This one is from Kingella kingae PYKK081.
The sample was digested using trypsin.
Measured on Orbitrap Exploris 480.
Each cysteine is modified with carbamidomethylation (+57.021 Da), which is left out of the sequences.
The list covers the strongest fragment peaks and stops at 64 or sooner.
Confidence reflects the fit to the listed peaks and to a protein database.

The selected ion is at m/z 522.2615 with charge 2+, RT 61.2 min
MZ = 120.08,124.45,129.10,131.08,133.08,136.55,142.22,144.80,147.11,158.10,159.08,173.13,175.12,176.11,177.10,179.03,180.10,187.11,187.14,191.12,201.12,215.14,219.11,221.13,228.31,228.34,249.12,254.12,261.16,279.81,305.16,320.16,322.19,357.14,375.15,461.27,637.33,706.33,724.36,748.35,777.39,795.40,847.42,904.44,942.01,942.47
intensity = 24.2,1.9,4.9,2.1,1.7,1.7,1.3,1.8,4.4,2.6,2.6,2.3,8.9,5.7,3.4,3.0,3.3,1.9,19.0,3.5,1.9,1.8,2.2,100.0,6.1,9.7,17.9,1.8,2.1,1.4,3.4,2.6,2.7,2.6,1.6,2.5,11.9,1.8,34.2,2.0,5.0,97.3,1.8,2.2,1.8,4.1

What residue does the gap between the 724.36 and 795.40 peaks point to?
The step is 71.04; alanine (A) has residue mass 71.04 and matches it.

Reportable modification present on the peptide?
Negative.

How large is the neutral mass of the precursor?
Multiplying (m/z − 1.00728) by 2 gives a neutral mass of 1042.508 Da.

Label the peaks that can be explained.
a2 at 221.13; y7 at 795.40; y6 at 724.36; imm. F at 120.08; b2 at 249.12; y5 at 637.33; y1 at 175.12; y7-H2O at 777.39; y8 at 942.47; int(FA-CO) at 191.12; y2-NH3 at 305.16; y2 at 322.19; int(AS) at 159.08; y1-NH3 at 158.10; b3 at 320.16; int(TV-CO) at 173.13; int(FA) at 219.11; int(AS-CO) at 131.08; int(TV) at 201.12; int(ASDT) at 375.15

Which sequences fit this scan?
TFASDTVFR
Chance of being right: 99%
Also possible: n/a